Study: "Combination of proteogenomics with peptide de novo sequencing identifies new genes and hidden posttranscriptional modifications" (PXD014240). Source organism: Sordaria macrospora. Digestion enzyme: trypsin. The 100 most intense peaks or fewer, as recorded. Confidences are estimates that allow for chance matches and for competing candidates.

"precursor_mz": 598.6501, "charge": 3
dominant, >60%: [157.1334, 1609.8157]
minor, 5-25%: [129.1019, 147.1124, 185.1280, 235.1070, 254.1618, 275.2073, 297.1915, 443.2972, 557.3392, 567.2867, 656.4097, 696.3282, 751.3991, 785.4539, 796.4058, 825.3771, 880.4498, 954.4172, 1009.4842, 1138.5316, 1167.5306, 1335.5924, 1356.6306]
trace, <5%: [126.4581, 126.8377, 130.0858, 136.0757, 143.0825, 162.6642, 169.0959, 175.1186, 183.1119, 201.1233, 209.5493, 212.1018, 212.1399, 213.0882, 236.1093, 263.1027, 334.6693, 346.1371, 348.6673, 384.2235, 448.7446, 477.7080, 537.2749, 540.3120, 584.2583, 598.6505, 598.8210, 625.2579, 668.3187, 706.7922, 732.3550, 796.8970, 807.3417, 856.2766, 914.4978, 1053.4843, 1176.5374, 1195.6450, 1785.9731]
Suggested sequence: ALPRPTDEEEVNPAKK
Estimated confidence: 99%
PTMs: none; Chemical formula: C77H128N22O27; Matched intensity: 76%; Bond coverage: 8 of 15; From protein: RNA cytidine acetyltransferase (NAT10, A0A8S9A2K8); Measured neutral mass: 1792.928 Da; Residues whose order the peaks leave open: A1-L2, P3-E8, P13-A14
Explained peaks: 129.1019 [y(1)-H2O] | 130.0858 [y(1)-NH3] | 147.1124 [y(1)] | 157.1334 [a(2)] | 169.0959 [int(PA)] | 185.1280 [b(2)] | 212.1018 [int(NP)] | 254.1618 [int(PR)] | 275.2073 [y(2)] | 297.1915 [int(PAK)] | 384.2235 [y(7)-H2O(2+)] | 443.2972 [y(4)] | 448.7446 [y(8)-H2O(2+)] | 537.2749 [y(14)(3+)] | 540.3120 [y(5)-NH3] | 557.3392 [y(5)] | 567.2867 [int(PRPTD)] | 598.6505 [parent(3+)] | 656.4097 [y(6)] | 696.3282 [int(PRPTDE)] | 785.4539 [y(7)] | 796.4058 [y(14)-H2O(2+)] | 796.8970 [y(14)-NH3(2+)] | 880.4498 [b(8)] | 914.4978 [y(8)] | 1009.4842 [b(9)] | 1138.5316 [b(10)] | 1609.8157 [y(14)]